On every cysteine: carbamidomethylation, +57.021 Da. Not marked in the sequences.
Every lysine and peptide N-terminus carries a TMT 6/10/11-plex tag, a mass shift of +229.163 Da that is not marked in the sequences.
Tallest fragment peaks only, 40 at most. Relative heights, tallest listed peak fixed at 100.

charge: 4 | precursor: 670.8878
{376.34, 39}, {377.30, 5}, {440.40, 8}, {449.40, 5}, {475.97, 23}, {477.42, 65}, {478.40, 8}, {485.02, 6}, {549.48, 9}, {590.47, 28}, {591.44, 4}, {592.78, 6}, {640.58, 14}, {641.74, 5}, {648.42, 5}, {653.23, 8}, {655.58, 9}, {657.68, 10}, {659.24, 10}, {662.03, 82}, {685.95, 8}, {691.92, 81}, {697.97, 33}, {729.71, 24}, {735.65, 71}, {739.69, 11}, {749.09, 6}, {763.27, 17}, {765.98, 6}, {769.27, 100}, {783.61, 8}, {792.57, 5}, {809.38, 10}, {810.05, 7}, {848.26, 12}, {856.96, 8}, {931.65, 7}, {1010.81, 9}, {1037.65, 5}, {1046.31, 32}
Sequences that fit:
1) ILAIVGTAESNSEHPLGTAITK: 99%
Mods: only the fixed ones; Calculated monoisotopic mass: 2679.5213 Da; Explained intensity: 44%; Cleavages seen: 11 of 21; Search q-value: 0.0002; Protein match: Copper-transporting ATPase 1 (ATP7A, Q04656); Residues: 1073-1094; Species: Homo sapiens; Measured neutral mass: 2679.522 Da; Residues the ladder does not order: I1-I4, G6-T7, S10-N11, S12-L16, G17-T18
Ions assigned:
{376.34, 39} y1, {377.30, 5} y1 13C, {440.40, 8} ?, {449.40, 5} b7 2+, {475.97, 23} ?, {477.42, 65} y2, {478.40, 8} y2 13C, {485.02, 6} ?, {549.48, 9} b9 2+, {590.47, 28} y3, {591.44, 4} y3 13C, {592.78, 6} ?, {640.58, 14} b4, {641.74, 5} b4 13C, {648.42, 5} ?, {653.23, 8} ?, {655.58, 9} ?, {657.68, 10} ?, {659.24, 10} ?, {662.03, 82} ?, {685.95, 8} ?, {691.92, 81} y11 2+, {697.97, 33} ?, {729.71, 24} ?, {735.65, 71} ?, {739.69, 11} b5, {749.09, 6} ?, {763.27, 17} ?, {765.98, 6} ?, {769.27, 100} ?, {783.61, 8} y13-H2O 2+, {792.57, 5} y13 2+, {809.38, 10} ?, {810.05, 7} ?, {848.26, 12} y14-H2O 2+, {856.96, 8} y14 2+, {931.65, 7} b16 2+, {1010.81, 9} b18 2+, {1037.65, 5} ?, {1046.31, 32} b19 2+

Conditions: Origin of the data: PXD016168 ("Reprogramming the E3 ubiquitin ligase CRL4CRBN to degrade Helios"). The sample was obtained from Homo sapiens. Experimental condition: run type: fraction series; strain: Jurkat; material: cells; health: T-cell acute lymphoblastic leukemia cell line; time: 4 hours; tmt channels: vehicle (DMSO) x3, ALV1 1 µM, ALV2 1 µM; fraction: 22. Proteolytic enzyme: trypsin. Spectra were recorded on Orbitrap Fusion Lumos using CID fragmentation. Fragment m/z values are accurate only to about 0.5.